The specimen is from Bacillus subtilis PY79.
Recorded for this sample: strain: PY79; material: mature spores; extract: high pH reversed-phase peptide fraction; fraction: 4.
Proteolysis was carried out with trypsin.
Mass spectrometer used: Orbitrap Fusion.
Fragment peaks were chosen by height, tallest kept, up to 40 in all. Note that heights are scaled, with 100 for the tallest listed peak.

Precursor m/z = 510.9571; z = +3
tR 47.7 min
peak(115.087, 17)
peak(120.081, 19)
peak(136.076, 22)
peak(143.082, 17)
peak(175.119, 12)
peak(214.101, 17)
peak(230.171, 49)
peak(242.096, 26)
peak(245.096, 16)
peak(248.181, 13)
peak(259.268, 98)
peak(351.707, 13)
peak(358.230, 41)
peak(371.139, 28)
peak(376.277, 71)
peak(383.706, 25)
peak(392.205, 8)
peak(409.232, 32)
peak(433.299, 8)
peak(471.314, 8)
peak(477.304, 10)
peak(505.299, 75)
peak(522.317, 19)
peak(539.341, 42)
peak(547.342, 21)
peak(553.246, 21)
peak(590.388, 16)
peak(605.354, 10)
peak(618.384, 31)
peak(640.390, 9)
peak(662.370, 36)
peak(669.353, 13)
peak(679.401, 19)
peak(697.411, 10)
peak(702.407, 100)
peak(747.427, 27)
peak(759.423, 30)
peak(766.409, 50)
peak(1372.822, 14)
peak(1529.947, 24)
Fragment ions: b2 at 505.299, y1 at 376.277, tag ion at 230.171, y2 at 539.341, b1 at 358.230, b3 at 618.384, b4 at 747.427, immonium Y at 136.076, y4-H2O at 679.401, y2-NH3 at 522.317, immonium F at 120.081, a3 at 590.388, a2 at 477.304, y4 at 697.411, y3 at 640.390
Putative peptide: [+229.1629]-QFIESGTYK[+229.1629]
Match probability: 99%
Modified residues: a TMT 6/10/11-plex tag on the N-terminus and a TMT 6/10/11-plex tag on K9
Elemental formula: C65[13C]8H113N13[15N]2O20
Calculated mass: 1529.8495 Da
Error: -0.0 ppm
Matched intensity: 41%
Bonds covered: 8 of 8
Protein match: Beta-ketoacyl-[acyl-carrier-protein] synthase III 1 (fabHA, O34746)
Location: 124-132
Taxon: Bacillus subtilis
Measured neutral mass: 1529.849 Da